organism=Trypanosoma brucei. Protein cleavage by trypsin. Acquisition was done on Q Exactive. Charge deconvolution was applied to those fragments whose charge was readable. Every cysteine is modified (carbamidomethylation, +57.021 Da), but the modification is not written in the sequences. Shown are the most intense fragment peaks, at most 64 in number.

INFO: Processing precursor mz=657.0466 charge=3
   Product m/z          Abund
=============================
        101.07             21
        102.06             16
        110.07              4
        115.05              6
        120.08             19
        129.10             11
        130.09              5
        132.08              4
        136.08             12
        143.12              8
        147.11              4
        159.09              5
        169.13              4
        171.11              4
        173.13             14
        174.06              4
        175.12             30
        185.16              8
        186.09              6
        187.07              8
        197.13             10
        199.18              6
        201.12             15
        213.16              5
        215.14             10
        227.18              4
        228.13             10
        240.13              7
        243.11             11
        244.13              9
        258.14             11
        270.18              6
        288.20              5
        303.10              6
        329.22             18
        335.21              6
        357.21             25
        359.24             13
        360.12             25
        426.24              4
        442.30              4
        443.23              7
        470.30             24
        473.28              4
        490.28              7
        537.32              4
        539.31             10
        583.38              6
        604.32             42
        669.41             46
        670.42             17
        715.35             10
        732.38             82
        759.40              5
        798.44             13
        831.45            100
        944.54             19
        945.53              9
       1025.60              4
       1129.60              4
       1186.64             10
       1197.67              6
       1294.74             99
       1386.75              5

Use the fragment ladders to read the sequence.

Precursor: m/z 657.0466; charge: 3+; neutral mass: 1968.118 Da.

y ladder, starting at 19.018 for water plus a proton, read from the C-terminus:
y1 175.12: +156.10 = R
y2 288.20: +113.08 = L/I
y3 359.24: +71.04 = A
y4 490.28: +131.04 = M
y5 604.32: +114.04 = N
y6 732.38: +128.06 = Q
y7 831.45: +99.07 = V
y8 944.54: +113.09 = L/I
y? 1186.64: +242.10 = a gap that fits N + Q (order open)
y? 1386.75: +200.11 = a gap that fits L/I + S, or T + V (order open)
Taking the last y ion from MH+ leaves 582.38 = a stretch that the mass alone does not identify

b series, read from the N-terminus, beginning at a proton (1.007):
b2 201.12: +200.11 = a gap that fits L/I + S, or T + V (order open)
b3 258.14: +57.02 = G
b4 357.21: +99.07 = V
b5 470.30: +113.09 = L/I
b6 583.38: +113.08 = L/I
b7 670.42: +87.04 = S
b? 1025.60: +355.18 = a stretch that the mass alone does not identify

Between the cleavages of b 670.42 and y 1186.64, by the precursor mass: 113.07 = L/I

Result: [gap 200.11]GVLLSL[gap 242.10]LVQNMALR, incomplete where a mass is shown. Leu and Ile weigh the same, so both are written L.

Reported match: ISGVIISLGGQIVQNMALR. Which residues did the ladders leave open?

200.11 Da is IS, whose residues add up to 200.116.
242.10 Da is GGQ, whose residues add up to 242.102.
Whole peptide: calculated 1968.119 Da, measured 1968.118.

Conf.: confident
Annotation: 175.12 y1, 288.20 y2, 359.24 y3, 490.28 y4, 604.32 y5, 732.38 y6, 831.45 y7, 944.54 y8, 1186.64 y11, 1386.75 y13, 201.12 b2, 258.14 b3, 357.21 b4, 470.30 b5, 583.38 b6, 670.42 b7, 1025.60 b11, 715.35 y6-NH3, 798.44 y15-NH3++, 240.13 b3-H2O, 173.13 a2, 329.22 a4, 442.30 a5, 115.05 internal-GG, 143.12 internal-LG-CO, 171.11 internal-LG, 185.16 internal-VI-CO, 186.09 internal-GQ, 199.18 internal-II-CO, 213.16 internal-VI, 227.18 internal-II, 228.13 internal-VQ, 243.11 internal-QN, 244.13 internal-SGV, 270.18 internal-GVI, 101.07 Imm-Q